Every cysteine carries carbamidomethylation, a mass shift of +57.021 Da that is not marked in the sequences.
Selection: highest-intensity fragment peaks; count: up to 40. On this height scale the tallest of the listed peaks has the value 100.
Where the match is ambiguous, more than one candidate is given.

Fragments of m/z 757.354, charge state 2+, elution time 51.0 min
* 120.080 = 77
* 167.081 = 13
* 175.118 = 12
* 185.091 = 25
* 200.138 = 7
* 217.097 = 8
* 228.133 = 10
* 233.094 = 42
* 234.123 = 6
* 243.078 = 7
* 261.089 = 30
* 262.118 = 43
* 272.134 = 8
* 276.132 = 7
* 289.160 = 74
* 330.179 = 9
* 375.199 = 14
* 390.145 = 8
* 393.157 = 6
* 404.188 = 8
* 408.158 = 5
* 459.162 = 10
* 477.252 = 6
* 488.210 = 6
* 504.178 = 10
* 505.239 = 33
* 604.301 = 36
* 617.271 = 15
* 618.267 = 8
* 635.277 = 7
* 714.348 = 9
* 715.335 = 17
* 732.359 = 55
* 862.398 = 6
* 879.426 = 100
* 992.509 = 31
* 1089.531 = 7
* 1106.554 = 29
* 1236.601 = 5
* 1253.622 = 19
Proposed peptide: EMFNLFQVTDNR (prob. 99%)
Formula: C66H100N18O21S
Calculated mass: 1512.7031 Da
Protein match: Death-inducer obliterator 1 (DIDO1, Q9BTC0)
Protein's organism: Homo sapiens
Neutral mass: 1512.693 Da
Identified fragments: immonium F (120.080); y1 (175.118); internal NL-28 (200.138); internal NL (228.133); a2 (233.094); internal FN-28 (234.123); b2-18 (243.078); b2 (261.089); internal FN (262.118); y2-17 (272.134); internal FQ (276.132); y2 (289.160); internal FNL (375.199); b3-18 (390.145); internal MFN (393.157); y3 (404.188); b3 (408.158); y4-17 (488.210); y5 (604.301); b5-18 (617.271); b5 (635.277); y6-18 (714.348); y6-17 (715.335); y6 (732.359); y7-17 (862.398); y7 (879.426); y8 (992.509); y9-17 (1089.531); y9 (1106.554); y10-17 (1236.601); y10 (1253.622)

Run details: Material from Homo sapiens was analysed. Recorded for this sample: strain: A549; material: cell lysate immunoprecipitate; extract: anti-FLAG immunoprecipitation. The sample was digested using trypsin. MS instrument: Orbitrap Exploris 480 | fragmentation: HCD.